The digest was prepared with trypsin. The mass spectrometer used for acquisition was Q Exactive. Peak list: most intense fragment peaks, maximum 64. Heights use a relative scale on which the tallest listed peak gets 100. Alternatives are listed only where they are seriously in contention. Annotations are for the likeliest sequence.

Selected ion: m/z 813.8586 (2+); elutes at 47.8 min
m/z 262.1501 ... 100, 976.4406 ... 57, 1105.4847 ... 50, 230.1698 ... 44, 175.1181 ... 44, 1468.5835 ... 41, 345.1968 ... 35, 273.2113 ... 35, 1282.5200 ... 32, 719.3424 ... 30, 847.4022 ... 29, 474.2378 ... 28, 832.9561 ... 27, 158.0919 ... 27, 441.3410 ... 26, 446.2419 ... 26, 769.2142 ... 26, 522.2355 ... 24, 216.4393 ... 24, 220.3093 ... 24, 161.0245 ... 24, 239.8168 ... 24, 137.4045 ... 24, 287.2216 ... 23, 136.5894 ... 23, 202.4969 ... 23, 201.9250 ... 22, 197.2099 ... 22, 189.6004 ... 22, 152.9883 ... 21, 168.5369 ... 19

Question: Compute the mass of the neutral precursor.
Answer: 1625.703 Da, from (m/z − 1.00728) × 2.

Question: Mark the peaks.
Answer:
y(1): 175.1181
y(2): 262.1501
y(4): 522.2355
y(11): 1282.5200
b(1): 345.1968
b(2): 474.2378
b(5): 719.3424
b(6): 847.4022
b(7): 976.4406
b(8): 1105.4847
y(1)-NH3: 158.0919
a(2): 446.2419
intact tag: 230.1698

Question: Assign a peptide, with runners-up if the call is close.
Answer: (tmt)-DEGTSQEEMESR (99%)

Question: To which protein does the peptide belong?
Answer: Sestrin-2 (SESN2, P58004), residues 275 to 286.

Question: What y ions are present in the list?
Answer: y1, y2, y4 and y11.